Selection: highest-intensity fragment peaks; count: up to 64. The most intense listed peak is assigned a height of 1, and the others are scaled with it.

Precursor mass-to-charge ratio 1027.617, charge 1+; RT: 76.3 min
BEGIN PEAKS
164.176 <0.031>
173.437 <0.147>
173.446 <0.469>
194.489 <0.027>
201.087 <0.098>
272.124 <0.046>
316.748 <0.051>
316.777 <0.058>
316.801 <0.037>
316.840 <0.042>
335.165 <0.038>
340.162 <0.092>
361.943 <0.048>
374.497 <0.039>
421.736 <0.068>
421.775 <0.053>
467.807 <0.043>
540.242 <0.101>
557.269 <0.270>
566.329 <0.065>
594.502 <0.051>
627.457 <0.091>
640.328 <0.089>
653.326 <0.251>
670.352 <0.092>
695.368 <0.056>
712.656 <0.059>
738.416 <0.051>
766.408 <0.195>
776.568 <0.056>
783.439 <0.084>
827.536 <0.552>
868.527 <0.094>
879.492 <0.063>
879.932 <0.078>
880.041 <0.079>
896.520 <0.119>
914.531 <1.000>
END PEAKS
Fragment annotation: 627.46 (y5) | 827.54 (y7 +AE) | 201.09 (b2 +AE) | 272.12 (b3 +A) | 557.27 (b5 +ER) | 670.35 (b6 +L) | 783.44 (b7 +L) | 896.52 (b8 +L) | 540.24 (b5-NH3) | 653.33 (b6-NH3) | 766.41 (b7-NH3) | 879.49 (b8-NH3) | 868.53 (a8)
Candidates:
  AEAERLLLI, 0.99
Formula: C46H82N12O14
Calculated monoisotopic mass: 1026.6073 Da
Intensity explained: 42%
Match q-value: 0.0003
Species: Homo sapiens
Precursor neutral mass: 1026.610 Da
Residues whose order the peaks leave open: A1-E2

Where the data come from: Sample: Homo sapiens. The experiment did not involve protease digestion of the sample. Instrument of acquisition: Orbitrap Fusion.